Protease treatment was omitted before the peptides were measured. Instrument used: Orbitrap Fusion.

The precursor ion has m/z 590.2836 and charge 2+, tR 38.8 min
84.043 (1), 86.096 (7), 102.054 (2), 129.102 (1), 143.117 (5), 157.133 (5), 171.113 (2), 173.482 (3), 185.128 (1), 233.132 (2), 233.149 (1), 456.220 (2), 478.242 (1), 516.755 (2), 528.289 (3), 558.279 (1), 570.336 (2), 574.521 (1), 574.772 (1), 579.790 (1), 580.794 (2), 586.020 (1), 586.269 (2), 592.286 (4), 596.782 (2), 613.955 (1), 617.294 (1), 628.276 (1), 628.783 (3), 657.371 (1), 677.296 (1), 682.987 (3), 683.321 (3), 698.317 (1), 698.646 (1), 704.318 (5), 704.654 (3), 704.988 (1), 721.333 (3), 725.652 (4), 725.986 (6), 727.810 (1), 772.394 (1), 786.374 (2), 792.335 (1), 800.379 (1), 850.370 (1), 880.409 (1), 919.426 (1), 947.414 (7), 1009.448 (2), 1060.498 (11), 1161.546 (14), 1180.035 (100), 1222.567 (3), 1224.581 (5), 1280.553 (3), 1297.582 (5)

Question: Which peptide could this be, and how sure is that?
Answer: GLEDEQKM(ox)LT
Confidence: 99%

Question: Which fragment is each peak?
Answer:
84.043: imm(E-H2O)
86.096: imm(L/I)
102.054: y1-H2O
143.117: a2
171.113: b2
233.149: y2
558.279: p-CH4SO^2+
800.379: b7
880.409: y7
947.414: b8
1009.448: y8
1060.498: b9